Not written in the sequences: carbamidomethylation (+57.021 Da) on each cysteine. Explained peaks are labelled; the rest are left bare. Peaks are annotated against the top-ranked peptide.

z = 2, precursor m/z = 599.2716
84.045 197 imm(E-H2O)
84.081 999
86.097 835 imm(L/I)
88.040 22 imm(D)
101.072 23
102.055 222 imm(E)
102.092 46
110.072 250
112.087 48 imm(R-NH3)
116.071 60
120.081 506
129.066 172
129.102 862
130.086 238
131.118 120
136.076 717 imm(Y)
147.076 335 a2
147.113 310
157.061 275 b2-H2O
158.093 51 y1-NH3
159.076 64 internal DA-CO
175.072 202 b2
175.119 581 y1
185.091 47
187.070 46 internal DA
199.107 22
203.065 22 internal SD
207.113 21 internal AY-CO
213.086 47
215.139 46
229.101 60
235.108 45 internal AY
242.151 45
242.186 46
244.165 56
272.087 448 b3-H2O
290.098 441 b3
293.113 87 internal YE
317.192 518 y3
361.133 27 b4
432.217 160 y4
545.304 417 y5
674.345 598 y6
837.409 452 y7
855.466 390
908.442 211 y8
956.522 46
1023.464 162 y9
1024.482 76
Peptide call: SSDAYELDAAR, 99%
PTMs: none
Calculated mass: 1196.5309 Da
Error: -1.9 ppm
Neutral mass: 1196.529 Da

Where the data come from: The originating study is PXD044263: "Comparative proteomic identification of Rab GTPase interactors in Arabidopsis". Derived from Arabidopsis thaliana. Recorded for this sample: strain: Col-0; material: roots; treatment: naphthyl acetic acid; dose: 5 µM; time: 3 days after treatment (17 days growth); medium: 0.3x Murashige and Skoog, 1% sucrose, liquid; extract: anti-GFP co-immunoprecipitation of crosslinked microsomes. Proteins were proteolysed with trypsin. Instrument used: Q Exactive.